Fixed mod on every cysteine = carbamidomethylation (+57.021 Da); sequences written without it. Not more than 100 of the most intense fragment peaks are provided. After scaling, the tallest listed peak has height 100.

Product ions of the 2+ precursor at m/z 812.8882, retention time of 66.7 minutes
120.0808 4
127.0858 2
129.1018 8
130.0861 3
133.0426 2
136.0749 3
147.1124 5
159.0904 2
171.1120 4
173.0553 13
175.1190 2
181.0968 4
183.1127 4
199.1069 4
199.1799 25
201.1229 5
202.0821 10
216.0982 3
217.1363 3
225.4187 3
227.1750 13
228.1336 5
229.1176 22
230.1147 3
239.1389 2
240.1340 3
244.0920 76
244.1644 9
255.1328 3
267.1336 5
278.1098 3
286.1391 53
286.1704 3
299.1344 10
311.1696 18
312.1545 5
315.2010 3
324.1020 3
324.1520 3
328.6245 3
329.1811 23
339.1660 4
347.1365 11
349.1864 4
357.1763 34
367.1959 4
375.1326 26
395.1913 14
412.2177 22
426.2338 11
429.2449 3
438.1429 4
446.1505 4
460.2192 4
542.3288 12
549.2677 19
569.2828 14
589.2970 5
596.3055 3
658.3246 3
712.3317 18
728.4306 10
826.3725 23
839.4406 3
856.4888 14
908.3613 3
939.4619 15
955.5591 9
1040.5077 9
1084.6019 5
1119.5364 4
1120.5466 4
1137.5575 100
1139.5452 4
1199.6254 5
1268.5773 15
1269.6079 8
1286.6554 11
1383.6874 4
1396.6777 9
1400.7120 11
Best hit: IDGAMPTINYCLEK (0.99)
Molecular formula: C70H113N17O23S2
Theoretical neutral mass: 1623.7637 Da
Intensity explained: 60%
Bond coverage: 10 of 13
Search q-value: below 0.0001
Order not fixed by the main ion series: I1-D2, C11-E13
Fragment annotation:
* 129.1018 = y1-H2O
* 130.0861 = y1-NH3
* 133.0426 = imm C(cam)
* 136.0749 = imm Y
* 147.1124 = y1
* 171.1120 = internal PT-CO
* 173.0553 = internal DG
* 181.0968 = internal PT-H2O
* 199.1069 = internal PT
* 201.1229 = a2
* 228.1336 = internal IN
* 229.1176 = b2
* 244.0920 = internal DGA
* 286.1391 = b3
* 324.1020 = internal YC
* 329.1811 = a4
* 339.1660 = b4-H2O
* 357.1763 = b4
* 375.1326 = internal DGAM
* 426.2338 = internal PTIN
* 438.1429 = internal NYC
* 549.2677 = y4
* 569.2828 = y9++
* 589.2970 = internal PTINY
* 712.3317 = y5
* 826.3725 = y6
* 939.4619 = y7
* 1040.5077 = y8
* 1137.5575 = y9

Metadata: The sample derives from Phaeocystis antarctica. For digestion, trypsin was used. Instrument for these spectra: Q Exactive.